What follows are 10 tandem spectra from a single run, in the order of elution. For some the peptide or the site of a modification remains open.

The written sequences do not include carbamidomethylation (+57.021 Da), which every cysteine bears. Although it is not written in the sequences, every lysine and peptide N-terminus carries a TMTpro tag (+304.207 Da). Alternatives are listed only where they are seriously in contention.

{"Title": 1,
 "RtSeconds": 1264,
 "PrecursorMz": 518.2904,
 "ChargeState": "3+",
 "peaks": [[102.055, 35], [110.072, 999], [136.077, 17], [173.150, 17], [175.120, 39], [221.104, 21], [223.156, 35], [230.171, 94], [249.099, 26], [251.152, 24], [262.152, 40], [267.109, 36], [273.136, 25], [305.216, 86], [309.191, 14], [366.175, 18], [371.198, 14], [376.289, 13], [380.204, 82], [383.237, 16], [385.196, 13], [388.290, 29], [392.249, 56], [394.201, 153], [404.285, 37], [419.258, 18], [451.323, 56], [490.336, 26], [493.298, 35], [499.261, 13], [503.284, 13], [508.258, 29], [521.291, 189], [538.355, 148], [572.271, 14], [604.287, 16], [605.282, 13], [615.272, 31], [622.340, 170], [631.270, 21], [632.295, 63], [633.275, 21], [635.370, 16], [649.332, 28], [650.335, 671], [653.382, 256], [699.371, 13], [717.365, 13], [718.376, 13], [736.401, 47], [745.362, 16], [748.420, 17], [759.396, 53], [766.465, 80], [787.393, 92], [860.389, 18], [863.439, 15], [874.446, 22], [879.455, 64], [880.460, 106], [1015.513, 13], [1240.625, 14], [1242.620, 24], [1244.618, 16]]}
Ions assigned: y1 451.32, y2 538.36, y3 653.38, y4 766.47, b1 392.25, b2 521.29, b3 650.34, b4 787.39, b4++ 394.20, b6 1015.51, b6++ 508.26, y3-H2O 635.37, b2-H2O 503.28, b4-H2O++ 385.20, a2 493.30, a3 622.34, a4 759.40, int(HI-CO) 223.16, int(EH-H2O) 249.10, int(HI) 251.15, int(EH) 267.11, imm(E) 102.06, imm(H) 110.07, cleaved tag 305.22
Suggested sequence: SEEHIDSK
ID confidence: 99%
Not ruled out: n/a
Monoisotopic mass: 1551.8390 Da; Order taken from the database: none

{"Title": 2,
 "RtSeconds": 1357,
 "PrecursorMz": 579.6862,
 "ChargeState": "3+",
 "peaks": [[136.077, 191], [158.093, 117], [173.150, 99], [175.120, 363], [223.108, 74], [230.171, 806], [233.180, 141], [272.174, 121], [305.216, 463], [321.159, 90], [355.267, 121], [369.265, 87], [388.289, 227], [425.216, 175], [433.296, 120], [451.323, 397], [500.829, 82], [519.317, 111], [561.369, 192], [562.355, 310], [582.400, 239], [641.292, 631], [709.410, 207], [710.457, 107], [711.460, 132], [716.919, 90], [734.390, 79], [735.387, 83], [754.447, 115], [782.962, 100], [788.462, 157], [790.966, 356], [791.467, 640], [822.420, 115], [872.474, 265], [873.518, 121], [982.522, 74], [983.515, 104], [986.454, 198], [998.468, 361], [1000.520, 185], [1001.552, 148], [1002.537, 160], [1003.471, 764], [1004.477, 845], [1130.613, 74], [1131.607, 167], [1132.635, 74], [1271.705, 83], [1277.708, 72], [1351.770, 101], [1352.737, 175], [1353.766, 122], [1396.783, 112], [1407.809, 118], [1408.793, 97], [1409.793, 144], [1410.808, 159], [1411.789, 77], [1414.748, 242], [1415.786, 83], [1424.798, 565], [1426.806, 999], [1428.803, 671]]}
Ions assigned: y1 451.32, y5 872.47, y6 1000.52, b1++ 369.27, b2++ 433.30, y6-H2O 982.52, y6-NH3 983.52, imm(Y) 136.08, cleaved tag 305.22
Suggested sequence: KQGYSNK
ID confidence: 75%
Not ruled out: n/a
Apparently also in the isolation window: VDSESYR, 2+, precursor 580.30. Ions: y1 175.12, y3 425.22, b2 519.32, y5 641.29, b4 735.39, b5 822.42

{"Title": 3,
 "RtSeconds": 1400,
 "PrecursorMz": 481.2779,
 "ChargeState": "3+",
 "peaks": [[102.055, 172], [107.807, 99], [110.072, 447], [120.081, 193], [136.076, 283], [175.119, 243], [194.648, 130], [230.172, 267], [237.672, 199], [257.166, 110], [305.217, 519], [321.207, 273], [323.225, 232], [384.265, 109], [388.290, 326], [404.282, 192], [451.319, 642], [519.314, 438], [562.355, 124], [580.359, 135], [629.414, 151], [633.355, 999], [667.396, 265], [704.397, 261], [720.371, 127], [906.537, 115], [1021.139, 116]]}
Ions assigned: y1 451.32, y2 580.36, y3 667.40, b1 404.28, b2 519.31, b3 633.36, b4 704.40, y2-H2O 562.36, imm(E) 102.06, cleaved tag 305.22
Suggested sequence: VDNAASEK
ID confidence: 99%
Not ruled out: n/a
Monoisotopic mass: 1440.8070 Da; Order taken from the database: none

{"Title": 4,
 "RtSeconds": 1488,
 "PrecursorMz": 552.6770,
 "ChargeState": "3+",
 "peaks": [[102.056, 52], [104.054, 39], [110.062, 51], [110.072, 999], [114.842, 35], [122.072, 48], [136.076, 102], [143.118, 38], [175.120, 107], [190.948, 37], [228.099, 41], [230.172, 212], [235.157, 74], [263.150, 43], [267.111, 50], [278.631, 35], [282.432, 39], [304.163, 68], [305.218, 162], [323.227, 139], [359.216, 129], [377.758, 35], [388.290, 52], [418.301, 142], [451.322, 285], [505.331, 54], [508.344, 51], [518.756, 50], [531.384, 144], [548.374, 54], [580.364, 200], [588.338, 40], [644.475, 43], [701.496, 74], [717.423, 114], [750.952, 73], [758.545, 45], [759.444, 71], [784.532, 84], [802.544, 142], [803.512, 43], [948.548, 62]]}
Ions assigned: y1 451.32, y2 580.36, y3 717.42, y3++ 359.22, b1 418.30, b2 531.38, b3 644.48, b4 701.50, b5 802.54, b5-H2O 784.53, int(HE) 267.11, imm(E) 102.06, imm(H) 110.07, cleaved tag 305.22
Suggested sequence: IILGTHHEK
ID confidence: 99%
Not ruled out: n/a
Monoisotopic mass: 1655.0016 Da; Order taken from the database: none

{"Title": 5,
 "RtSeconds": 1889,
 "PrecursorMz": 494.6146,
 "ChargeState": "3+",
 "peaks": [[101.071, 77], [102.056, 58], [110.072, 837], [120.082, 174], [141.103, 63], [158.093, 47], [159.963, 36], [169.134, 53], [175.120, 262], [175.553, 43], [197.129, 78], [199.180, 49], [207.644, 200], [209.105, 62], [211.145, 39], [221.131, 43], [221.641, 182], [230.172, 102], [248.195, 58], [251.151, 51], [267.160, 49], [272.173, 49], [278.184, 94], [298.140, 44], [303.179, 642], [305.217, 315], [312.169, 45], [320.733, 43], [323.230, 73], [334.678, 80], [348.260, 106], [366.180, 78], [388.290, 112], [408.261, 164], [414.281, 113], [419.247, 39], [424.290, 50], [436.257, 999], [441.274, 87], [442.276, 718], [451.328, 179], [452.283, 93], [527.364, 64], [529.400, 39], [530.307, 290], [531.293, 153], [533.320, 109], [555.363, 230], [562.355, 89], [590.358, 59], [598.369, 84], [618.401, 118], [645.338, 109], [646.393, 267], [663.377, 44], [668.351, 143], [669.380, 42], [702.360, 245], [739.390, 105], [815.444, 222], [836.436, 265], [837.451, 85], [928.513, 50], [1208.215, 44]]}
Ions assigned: y1 175.12, y2 303.18, y4 531.29, y5 668.35, y5++ 334.68, y6 739.39, y7 836.44, b1 436.26, b3 646.39, y1-NH3 158.09, a1 408.26, a3 618.40, int(AH) 209.11, int(PL) 211.15, int(HL) 251.15, int(HLD) 366.18, imm(Q) 101.07, imm(H) 110.07, cleaved tag 305.22
Suggested sequence: MPLPAHLDQR
ID confidence: 99%
Not ruled out: n/a
Monoisotopic mass: 1480.8145 Da; Order taken from the database: P2-L3, L7-D8

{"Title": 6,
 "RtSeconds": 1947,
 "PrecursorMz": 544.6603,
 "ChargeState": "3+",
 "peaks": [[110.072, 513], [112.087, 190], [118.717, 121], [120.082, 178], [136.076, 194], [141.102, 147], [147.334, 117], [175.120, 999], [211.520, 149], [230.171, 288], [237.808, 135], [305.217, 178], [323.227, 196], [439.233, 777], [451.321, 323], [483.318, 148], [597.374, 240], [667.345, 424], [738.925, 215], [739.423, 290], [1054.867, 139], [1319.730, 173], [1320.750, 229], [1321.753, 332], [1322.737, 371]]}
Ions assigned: y1 175.12, y3 439.23, y5 667.35, b3++ 483.32, b5++ 597.37, imm(R-NH3) 112.09, imm(Y) 136.08, cleaved tag 305.22
Suggested sequence: LKDLDYTR
ID confidence: 90%
Not ruled out: n/a
Monoisotopic mass: 1630.9540 Da; Order taken from the database: L1-D3, L4-D5, Y6-T7

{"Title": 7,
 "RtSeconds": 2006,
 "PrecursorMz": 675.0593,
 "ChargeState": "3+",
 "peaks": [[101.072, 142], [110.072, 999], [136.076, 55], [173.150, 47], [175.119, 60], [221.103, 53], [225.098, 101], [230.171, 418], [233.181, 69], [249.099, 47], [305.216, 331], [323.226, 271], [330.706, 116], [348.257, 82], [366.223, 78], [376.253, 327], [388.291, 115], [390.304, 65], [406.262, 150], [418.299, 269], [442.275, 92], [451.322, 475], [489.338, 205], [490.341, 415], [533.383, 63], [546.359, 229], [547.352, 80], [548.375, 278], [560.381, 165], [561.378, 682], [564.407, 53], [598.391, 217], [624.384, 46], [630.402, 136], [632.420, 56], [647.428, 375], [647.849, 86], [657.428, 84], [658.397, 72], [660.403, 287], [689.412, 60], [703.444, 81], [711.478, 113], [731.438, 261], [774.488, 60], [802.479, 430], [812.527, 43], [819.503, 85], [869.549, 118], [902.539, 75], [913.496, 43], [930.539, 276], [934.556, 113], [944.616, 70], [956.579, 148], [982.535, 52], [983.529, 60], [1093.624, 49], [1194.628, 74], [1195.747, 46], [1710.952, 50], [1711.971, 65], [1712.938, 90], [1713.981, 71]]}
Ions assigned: y1 451.32, y2 598.39, y3 711.48, y4 812.53, y5 869.55, y6 956.58, b1 418.30, b2 546.36, b3 660.40, b4 731.44, b5 802.48, b6 930.54, b9-NH3 1194.63, b10-H2O++ 647.85, a1 390.30, a4 703.44, a5 774.49, a6 902.54, int(HS) 225.10, imm(Q) 101.07, imm(H) 110.07, cleaved tag 305.22
Suggested sequence: LQNAAQHSGTLFK
ID confidence: 99%
Not ruled out: n/a
Monoisotopic mass: 2022.1508 Da; Order taken from the database: none

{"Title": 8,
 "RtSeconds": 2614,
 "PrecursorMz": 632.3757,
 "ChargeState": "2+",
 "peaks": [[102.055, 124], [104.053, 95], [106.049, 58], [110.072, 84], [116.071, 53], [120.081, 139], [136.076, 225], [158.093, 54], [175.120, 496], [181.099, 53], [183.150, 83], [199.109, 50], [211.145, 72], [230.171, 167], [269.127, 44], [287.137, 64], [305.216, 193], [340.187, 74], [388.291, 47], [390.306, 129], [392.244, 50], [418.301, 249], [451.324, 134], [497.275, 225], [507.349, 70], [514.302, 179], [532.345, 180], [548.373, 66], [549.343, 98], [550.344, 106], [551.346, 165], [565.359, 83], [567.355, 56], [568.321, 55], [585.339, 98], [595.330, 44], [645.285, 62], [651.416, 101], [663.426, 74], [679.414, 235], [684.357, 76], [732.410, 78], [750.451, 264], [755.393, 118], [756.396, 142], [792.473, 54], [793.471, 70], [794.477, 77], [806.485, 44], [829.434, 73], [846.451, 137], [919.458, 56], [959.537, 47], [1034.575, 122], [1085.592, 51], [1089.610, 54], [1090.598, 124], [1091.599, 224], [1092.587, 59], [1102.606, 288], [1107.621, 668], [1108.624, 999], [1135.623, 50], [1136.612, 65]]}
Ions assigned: y1 175.12, y4 514.30, y5 585.34, y6 732.41, y7 846.45, b1 418.30, b2 532.35, b3 679.41, b4 750.45, y1-NH3 158.09, y2-NH3 287.14, y4-NH3 497.28, a1 390.31, a3 651.42, int(PLE) 340.19, imm(E) 102.06, imm(F) 120.08, cleaved tag 305.22
Suggested sequence: LNFAPLER
ID confidence: 98%
Not ruled out: n/a
Monoisotopic mass: 1262.7308 Da; Order taken from the database: P5-E7

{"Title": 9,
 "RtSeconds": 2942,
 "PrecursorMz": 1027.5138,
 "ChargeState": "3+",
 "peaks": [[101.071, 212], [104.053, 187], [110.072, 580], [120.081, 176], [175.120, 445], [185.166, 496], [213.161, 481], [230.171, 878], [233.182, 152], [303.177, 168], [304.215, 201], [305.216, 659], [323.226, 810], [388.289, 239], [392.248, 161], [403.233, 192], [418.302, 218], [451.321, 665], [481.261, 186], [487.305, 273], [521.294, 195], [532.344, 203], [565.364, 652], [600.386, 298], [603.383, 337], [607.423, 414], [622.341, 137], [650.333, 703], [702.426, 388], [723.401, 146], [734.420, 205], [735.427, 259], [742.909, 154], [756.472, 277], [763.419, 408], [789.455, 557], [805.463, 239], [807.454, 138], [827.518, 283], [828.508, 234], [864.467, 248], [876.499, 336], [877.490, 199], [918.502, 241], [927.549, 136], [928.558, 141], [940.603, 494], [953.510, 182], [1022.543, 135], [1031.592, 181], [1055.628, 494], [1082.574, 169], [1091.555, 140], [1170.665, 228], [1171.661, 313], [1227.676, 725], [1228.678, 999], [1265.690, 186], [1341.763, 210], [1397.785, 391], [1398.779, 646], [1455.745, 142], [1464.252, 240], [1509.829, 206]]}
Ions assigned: y1 175.12, y2 607.42, y2++ 304.22, b1 418.30, b2 532.34, b3 603.38, b4 734.42, b5 805.46, b6 876.50, imm(Q) 101.07, imm(M) 104.05, cleaved tag 305.22
Suggested sequence: INAMAAMQNLYETEDEETDKR
ID confidence: 90%
Not ruled out: n/a
Monoisotopic mass: 3079.5087 Da; Order taken from the database: M7-D19

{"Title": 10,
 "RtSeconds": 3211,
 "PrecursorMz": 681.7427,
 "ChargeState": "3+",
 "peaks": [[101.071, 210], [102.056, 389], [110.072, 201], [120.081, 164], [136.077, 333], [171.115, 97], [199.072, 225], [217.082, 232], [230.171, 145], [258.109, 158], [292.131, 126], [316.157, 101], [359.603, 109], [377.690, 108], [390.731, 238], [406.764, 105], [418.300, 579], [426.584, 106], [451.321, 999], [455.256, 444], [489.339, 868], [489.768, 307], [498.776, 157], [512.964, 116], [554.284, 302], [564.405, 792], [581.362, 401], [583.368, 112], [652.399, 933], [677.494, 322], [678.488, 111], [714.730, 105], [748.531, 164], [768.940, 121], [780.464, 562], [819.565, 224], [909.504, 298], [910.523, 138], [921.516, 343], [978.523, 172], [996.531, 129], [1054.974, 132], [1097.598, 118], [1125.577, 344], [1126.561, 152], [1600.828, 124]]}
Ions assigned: y1 451.32, y2 564.41, y3 677.49, y4 748.53, y5 819.57, b1 418.30, b2 489.34, b3 652.40, b4 780.46, b5 909.50, b6 996.53, b7 1125.58, y11-H2O++ 768.94, b6-H2O 978.52, int(VA) 171.12, int(ES-H2O) 199.07, int(ES) 217.08, int(QE) 258.11, int(YQ) 292.13, imm(Q) 101.07, imm(E) 102.06, imm(Y) 136.08
Suggested sequence: LAYQESEVAALLK
ID confidence: 99%
Not ruled out: n/a
Monoisotopic mass: 2042.1909 Da; Order taken from the database: none

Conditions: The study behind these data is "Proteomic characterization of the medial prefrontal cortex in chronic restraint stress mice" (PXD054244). The sample was taken from Mus musculus. Conditions of this sample: material: medial prefrontal cortex. The protein sample was treated with trypsin for digestion. Data were collected on Orbitrap Fusion Lumos.